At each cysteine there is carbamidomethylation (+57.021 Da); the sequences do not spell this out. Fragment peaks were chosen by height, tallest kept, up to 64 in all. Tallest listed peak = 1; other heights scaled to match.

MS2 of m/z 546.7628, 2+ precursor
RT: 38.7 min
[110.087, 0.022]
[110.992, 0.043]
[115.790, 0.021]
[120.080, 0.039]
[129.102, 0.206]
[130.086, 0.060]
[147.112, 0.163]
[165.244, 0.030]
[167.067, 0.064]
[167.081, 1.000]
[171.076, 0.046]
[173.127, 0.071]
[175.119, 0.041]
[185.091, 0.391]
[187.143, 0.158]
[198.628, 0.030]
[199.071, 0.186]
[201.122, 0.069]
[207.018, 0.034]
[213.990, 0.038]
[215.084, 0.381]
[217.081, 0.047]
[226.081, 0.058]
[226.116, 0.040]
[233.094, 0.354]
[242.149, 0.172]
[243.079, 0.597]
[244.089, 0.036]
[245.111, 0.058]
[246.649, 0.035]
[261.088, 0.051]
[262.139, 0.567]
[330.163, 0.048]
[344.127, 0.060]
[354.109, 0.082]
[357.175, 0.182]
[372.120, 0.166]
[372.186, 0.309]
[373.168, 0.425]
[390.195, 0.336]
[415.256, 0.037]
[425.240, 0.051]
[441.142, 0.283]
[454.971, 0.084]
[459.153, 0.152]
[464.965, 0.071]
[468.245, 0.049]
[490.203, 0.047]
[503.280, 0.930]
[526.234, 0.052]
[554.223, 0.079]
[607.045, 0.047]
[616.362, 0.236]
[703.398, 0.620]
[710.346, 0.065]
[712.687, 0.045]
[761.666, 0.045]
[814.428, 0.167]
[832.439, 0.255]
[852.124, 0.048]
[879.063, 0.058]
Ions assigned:
- y1-H2O, 129.102
- y1-NH3, 130.086
- y1, 147.112
- internal SI-CO, 173.127
- internal ES-H2O, 199.071
- internal SI, 201.122
- internal ES, 217.081
- a2, 233.094
- internal LQ, 242.149
- b2-H2O, 243.079
- internal QN(deam), 244.089
- y2-NH3, 245.111
- b2, 261.088
- y2, 262.139
- internal ESI, 330.163
- internal LQN(deam), 357.175
- b3-H2O, 372.120
- y3-H2O, 372.186
- y3-NH3, 373.168
- y3, 390.195
- b4-H2O, 459.153
- y4, 503.280
- y5, 616.362
- y6, 703.398
- y7-H2O, 814.428
- y7, 832.439
Assignment: EMESILQN(deam)K (prob. 0.99)
PTMs: deamidation on N8; Chemical formula: C45H77N11O18S; Calculated monoisotopic mass: 1091.5169 Da; Precursor mass error: -5.3 ppm; Explained intensity: 64%; Cleavages seen: 7 of 8; Protein: Secernin-3 (SCRN3, Q0VDG4); Residues: 384-392; Neutral mass: 1091.511 Da

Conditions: This sample is of Homo sapiens origin. Proteolysis: trypsin. Fragmentation by HCD.